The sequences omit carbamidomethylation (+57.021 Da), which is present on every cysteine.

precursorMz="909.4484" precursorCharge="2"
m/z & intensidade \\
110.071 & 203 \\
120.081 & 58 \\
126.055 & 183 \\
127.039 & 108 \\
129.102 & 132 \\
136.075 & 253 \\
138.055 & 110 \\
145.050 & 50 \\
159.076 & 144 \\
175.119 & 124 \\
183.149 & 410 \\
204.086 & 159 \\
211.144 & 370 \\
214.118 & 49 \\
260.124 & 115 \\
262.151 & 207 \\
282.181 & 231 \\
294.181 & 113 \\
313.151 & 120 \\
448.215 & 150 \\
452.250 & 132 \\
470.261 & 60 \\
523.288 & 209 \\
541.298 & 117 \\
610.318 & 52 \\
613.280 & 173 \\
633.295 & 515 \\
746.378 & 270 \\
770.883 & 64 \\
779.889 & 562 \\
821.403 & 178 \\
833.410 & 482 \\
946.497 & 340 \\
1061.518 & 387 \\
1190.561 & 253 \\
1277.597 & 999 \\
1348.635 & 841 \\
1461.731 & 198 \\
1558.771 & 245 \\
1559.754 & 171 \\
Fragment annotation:
175.119: y1 +R
262.151: y2 +S
448.215: y4 +GE
633.295: y6 +GQ
746.378: y7 +L
833.410: y8 +S
946.497: y9 +L
1061.518: y10 +D
1190.561: y11 +E
1277.597: y12 +S
1348.635: y13 +A
1558.771: y15 +PL
779.889: y15++
159.076: b2 +TG
260.124: b3 +T
470.261: b5 +PL
541.298: b6 +A
770.883: y15-H2O++
821.403: y16-H2O++
452.250: b5-H2O
523.288: b6-H2O
610.318: b7-H2O
183.149: internal PL-CO
211.144: internal PL
282.181: internal PLA
613.280: internal PLASED
Suggested sequence: TGTPLASEDLSLGQGESR, 99%
Elemental formula: C74H124N22O31
Monoisotopic mass: 1816.8803 Da
Mass error: +1.1 ppm
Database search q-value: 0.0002
Order not shown by the fragments: T1-G2, P4-L5, G13-Q14, G15-E16

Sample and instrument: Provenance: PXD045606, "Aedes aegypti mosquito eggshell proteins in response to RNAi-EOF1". Sample source (organism): Aedes aegypti aegypti. Aedes aegypti females were injected with dsRNA against eggshell organizing factor 1 (EOF1) or a firefly luciferase control, then blood fed. Eggshells from mature follicles were isolated and their proteins compared by proteomics to find proteins changed by EOF1 knockdown. Experimental condition: material: eggshell from mature ovarian follicles; extract: 6 M guanidine hydrochloride extraction, gel band; time: 4 days after blood meal. The proteins underwent trypsin digestion. Data acquired on Q Exactive Plus.